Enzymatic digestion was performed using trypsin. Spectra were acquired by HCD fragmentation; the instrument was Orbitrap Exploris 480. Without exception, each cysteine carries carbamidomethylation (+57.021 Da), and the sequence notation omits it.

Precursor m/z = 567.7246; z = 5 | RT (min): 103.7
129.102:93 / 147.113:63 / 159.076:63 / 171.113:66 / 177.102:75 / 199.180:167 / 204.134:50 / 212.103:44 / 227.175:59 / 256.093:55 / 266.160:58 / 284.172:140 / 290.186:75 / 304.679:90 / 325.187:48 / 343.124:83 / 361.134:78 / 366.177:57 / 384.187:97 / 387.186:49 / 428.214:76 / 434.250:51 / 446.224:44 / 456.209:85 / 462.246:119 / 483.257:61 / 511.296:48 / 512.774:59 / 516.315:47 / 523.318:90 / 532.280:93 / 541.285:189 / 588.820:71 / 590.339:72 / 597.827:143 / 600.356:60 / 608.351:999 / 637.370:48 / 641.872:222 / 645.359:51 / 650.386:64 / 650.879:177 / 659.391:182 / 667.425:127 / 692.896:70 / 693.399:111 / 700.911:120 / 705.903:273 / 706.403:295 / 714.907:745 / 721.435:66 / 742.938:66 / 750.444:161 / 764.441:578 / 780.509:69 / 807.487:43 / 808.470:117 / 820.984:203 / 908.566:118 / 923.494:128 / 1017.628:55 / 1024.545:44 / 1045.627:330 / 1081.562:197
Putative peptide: [Carbamyl]-LLRGLAIQHPGTQVLIGTDSIPNLHK
Estimated probability: 70%
Peak assignments: a1 (129.102), y1 (147.113), int. GT (159.076), int. GL (171.113), int. LI-CO (199.180), int. PN (212.103), int. LI (227.175), y2-H2O (266.160), y2 (284.172), b5-NH3++ (290.186), y5++ (304.679), int. IPN (325.187), int. GTDS (361.134), int. PGTQ (384.187), int. IGTD (387.186), b12+++ (434.250), y8++ (462.246), int. PGTQV (483.257), y4 (511.296), y9++ (512.774), b9++ (523.318), y10-H2O++ (532.280), y10++ (541.285), y11-H2O++ (588.820), y11++ (597.827), b11++ (600.356), y5 (608.351), b12-H2O++ (641.872), y12-H2O++ (645.359), b12++ (650.879), b6 (667.425), b13-H2O++ (705.903), b13-H2O++ isotope (706.403), b13++ (714.907), y6 (721.435), b14++ (764.441), b7 (780.509), y7 (808.470), b15++ (820.984), b8 (908.566), y8 (923.494), a9 (1017.628), y9 (1024.545), b9 (1045.627), y10 (1081.562)